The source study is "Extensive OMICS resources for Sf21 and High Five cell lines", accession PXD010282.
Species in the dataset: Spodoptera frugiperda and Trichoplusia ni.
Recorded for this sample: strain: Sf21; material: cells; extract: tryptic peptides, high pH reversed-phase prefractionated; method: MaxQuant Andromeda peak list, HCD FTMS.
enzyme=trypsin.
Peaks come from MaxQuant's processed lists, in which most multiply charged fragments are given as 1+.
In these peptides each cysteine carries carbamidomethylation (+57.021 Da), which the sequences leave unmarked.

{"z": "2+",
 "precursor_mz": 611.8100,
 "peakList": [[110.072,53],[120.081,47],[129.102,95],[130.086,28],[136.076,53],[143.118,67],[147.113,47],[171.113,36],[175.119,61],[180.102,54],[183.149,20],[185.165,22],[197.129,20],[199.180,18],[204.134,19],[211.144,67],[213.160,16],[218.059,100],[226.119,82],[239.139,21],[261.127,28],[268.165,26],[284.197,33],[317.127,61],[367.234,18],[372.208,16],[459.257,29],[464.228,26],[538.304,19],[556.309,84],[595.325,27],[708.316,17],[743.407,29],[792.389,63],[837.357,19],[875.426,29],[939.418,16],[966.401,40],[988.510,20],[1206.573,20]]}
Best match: unassigned
Observed mass: 1221.605 Da